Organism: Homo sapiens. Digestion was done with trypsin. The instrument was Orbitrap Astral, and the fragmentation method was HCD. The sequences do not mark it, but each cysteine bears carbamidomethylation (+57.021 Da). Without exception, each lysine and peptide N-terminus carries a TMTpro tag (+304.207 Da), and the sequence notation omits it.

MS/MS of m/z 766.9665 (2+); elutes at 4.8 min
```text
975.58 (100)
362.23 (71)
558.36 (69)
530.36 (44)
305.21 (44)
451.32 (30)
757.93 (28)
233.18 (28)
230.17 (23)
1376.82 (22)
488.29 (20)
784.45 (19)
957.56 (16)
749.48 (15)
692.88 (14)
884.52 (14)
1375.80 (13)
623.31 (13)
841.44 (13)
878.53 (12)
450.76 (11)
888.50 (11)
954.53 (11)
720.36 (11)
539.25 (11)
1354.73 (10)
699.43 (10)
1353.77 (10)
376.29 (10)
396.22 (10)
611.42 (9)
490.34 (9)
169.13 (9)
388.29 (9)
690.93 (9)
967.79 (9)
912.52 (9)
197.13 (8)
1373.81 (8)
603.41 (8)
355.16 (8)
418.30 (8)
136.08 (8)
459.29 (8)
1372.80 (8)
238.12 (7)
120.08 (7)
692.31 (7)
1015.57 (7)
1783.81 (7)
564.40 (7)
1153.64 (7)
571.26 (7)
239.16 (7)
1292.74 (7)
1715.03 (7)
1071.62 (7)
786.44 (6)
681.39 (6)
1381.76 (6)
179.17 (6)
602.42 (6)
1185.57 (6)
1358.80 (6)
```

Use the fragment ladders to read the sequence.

With m/z 766.9665 and charge 2+, the precursor has a neutral mass of 1531.918 Da.

y series from the C-terminal end, starting value H2O + H+ (19.018):
y1 451.32: +432.30 = K(+304.21)
y2 564.40: +113.08 = L/I
y? 749.48: +185.08 = maybe A + N, or G + Q; order not shown
y? 878.53: +129.05 = E
y? 975.58: +97.05 = P
Beyond the last y ion, up to the whole peptide (MH+): 557.35 = maybe P + R, after taking off the terminal +304.21; order not shown

Beginning at a proton (1.007), read the b ions from the N-terminus:
b1 362.23: +361.22 = G with the terminal +304.21
b2 459.29: +97.06 = P
b3 558.36: +99.07 = V
b5 784.45: +226.09 = maybe E + P; order not shown
b? 912.52: +128.07 = maybe Q, or A + G; order not shown
The last b ion falls 602.40 short of MH+ minus water, which corresponds to a gap that this step does not resolve

Across the two ladders, b 912.52 to the complement of y 564.40: 57.01 = G

Sequence with mass gaps: GPVPE[128.07 Da]GLK. Mass does not tell L from I, so L stands for either.

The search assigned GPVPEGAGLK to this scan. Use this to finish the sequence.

- GA: calculated 128.059, observed 128.07
Calculated mass 1531.922 Da; observed 1531.918 Da.

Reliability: high
Fragment annotation: 975.58 -> y7 | 362.23 -> b1 | 558.36 -> b3 | 530.36 -> a3 | 305.21 -> whole tag | 451.32 -> y1 | 488.29 -> y7(2+) | 784.45 -> b5 | 957.56 -> y7-H2O | 749.48 -> y5 | 878.53 -> y6 | 169.13 -> int(PV-CO) | 912.52 -> b7 | 197.13 -> int(PV) | 603.41 -> y3-H2O | 459.29 -> b2 | 564.40 -> y2